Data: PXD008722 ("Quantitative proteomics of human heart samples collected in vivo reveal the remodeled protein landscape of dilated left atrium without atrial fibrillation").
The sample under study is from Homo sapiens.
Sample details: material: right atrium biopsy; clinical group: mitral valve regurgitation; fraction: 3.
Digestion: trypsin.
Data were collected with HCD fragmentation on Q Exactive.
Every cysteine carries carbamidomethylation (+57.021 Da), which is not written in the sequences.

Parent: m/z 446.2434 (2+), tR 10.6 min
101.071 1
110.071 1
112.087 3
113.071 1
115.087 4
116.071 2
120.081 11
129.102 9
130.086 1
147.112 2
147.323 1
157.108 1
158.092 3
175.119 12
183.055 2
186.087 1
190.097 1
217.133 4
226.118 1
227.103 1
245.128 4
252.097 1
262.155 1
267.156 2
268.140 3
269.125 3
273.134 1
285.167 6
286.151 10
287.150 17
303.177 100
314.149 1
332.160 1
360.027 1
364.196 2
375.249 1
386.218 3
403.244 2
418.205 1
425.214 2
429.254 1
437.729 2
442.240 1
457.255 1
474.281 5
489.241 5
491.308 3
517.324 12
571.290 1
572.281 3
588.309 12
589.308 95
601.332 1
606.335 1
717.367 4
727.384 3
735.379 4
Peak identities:
175.12  y1
303.18  y2
418.21  y3
489.24  y4
588.31  y5
403.24  b3
474.28  b4
589.31  b5
717.37  b6
157.11  y1-18
158.09  y1-17
285.17  y2-18
286.15  y2-17
727.38  y6-17
364.20  y6-17^2
287.15  b2-17
386.22  b3-17
457.26  b4-17
572.28  b5-17
375.25  a3
437.73  parent-17^2
442.24  int RVAD
101.07  imm. Q
112.09  imm. R-17
120.08  imm. F
Potential peptides:
#1 FRVADQR | 0.99
Chemical formula: C38H62N14O11
Mass error: -0.0 ppm
Matched intensity: 80%
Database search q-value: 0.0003
Protein: Cytochrome c oxidase subunit 6C (COX6C, P09669)
Residues: 39-45
Protein's organism: Homo sapiens
Precursor neutral mass: 890.472 Da